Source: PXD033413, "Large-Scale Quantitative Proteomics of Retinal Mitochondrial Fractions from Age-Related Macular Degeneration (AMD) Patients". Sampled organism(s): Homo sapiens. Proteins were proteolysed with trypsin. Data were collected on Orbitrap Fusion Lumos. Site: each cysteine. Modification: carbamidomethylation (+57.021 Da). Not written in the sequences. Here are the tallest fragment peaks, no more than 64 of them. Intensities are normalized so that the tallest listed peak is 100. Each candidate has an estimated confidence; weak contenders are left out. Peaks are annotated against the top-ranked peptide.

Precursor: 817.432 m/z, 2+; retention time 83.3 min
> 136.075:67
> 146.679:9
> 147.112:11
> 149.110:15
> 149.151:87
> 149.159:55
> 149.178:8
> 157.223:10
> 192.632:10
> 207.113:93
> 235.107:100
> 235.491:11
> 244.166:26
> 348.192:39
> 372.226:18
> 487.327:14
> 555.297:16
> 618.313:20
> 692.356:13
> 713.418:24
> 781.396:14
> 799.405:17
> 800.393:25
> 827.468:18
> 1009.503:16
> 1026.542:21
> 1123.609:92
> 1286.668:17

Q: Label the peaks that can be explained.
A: 147.112 is y1, 487.327 is y4, 713.418 is y6, 827.468 is y7, 1026.542 is y9, 1123.609 is y10, 1286.668 is y11, 235.107 is b2, 348.192 is b3, 207.113 is a2, 136.075 is Y immonium

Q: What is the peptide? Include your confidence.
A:
1. SFIYPAQNPELLNK (0.99)